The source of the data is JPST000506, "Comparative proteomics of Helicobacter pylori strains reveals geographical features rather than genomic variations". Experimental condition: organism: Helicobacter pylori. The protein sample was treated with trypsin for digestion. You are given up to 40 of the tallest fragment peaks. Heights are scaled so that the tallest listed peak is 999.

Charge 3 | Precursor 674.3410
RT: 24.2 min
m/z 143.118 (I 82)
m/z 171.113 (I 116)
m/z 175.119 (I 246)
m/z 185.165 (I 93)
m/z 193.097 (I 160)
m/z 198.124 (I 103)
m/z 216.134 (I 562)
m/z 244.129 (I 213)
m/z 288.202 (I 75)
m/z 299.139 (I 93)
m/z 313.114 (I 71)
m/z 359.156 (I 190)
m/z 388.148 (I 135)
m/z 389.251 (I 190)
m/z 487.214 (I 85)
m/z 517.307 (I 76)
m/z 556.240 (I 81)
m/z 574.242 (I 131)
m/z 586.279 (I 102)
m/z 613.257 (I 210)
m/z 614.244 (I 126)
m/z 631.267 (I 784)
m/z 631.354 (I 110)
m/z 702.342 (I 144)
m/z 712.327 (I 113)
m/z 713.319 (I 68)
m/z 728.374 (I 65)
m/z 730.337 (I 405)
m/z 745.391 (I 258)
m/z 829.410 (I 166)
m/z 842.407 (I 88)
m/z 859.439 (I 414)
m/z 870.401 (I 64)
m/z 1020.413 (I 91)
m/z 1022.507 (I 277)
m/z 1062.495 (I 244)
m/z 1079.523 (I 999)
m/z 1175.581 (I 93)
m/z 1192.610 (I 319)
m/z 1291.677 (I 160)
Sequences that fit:
#1 [+57.0215]-SVDSQGVVIGYNNNQTLR	65%
Measured neutral mass: 2020.001 Da
Assigned peaks:
y1	175.119
y2	288.202
y3	389.251
y4	517.307
y5	631.354
y6	745.391
y7	859.439
y8	1022.507
y9	1079.523
y10	1192.610
y11	1291.677
b2	244.129
b3	359.156
b5	574.242
b6	631.267
b7	730.337
b8	829.410
y6-NH3	728.374
y7-NH3	842.407
y9-NH3	1062.495
y10-NH3	1175.581
b5-H2O	556.240
b6-H2O	613.257
b6-NH3	614.244
b7-H2O	712.327
b7-NH3	713.319
a2	216.134
a7	702.342
internal IG-CO	143.118
internal IG	171.113
internal DSQG	388.148